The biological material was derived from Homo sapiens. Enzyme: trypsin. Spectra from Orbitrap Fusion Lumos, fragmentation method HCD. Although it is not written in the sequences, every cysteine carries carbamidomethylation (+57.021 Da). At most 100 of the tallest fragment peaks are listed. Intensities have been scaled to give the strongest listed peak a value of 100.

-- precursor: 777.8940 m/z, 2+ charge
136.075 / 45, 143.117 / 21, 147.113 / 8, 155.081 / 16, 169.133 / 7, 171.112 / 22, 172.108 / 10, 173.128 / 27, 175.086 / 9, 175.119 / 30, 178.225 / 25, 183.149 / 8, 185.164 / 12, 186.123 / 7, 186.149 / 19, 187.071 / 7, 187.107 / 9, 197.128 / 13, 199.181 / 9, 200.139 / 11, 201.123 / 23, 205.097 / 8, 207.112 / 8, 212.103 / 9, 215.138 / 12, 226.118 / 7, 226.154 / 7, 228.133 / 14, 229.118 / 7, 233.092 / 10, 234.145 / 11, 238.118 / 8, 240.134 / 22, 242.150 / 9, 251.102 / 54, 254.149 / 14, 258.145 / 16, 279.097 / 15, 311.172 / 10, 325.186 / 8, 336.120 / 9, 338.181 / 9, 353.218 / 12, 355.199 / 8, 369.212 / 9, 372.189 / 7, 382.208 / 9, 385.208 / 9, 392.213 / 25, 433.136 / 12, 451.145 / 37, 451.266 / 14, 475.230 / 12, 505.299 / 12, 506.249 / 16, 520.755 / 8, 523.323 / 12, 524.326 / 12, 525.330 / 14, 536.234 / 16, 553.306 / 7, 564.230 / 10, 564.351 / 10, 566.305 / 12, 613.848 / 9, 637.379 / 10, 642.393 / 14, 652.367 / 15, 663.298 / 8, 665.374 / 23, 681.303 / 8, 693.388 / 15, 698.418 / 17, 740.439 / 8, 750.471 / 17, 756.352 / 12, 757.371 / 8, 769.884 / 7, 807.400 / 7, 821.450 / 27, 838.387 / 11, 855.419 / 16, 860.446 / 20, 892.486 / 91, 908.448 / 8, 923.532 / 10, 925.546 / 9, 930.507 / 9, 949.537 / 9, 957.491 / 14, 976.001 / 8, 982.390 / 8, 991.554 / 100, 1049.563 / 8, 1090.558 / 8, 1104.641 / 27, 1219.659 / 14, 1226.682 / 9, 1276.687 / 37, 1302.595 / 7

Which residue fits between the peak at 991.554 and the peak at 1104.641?
Gap: 113.087 | Match: leucine or isoleucine (L/I) | Residue mass: 113.084

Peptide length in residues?
Residues: 13.

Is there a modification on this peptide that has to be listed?
None.

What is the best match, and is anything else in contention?
DYGDIVAQELLYR (confidence 0.99)

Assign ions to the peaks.
136.075 Y immonium | 175.119 y1+ | 251.102 a2+ | 279.097 b2+ | 336.120 b3+ | 338.181 y2+ | 385.208 int GDIV | 433.136 b4-H2O+ | 451.145 b4+ | 451.266 y3+ | 536.234 a5+ | 564.230 b5+ | 564.351 y4+ | 663.298 b6+ | 693.388 y5+ | 821.450 y6+ | 892.486 y7+ | 991.554 y8+ | 1104.641 y9+ | 1219.659 y10+ | 1276.687 y11+

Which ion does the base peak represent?
Identity of m/z 991.554: y8+ - the last 8 residues (VAQELLYR), charge 1+.

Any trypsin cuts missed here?
No, none.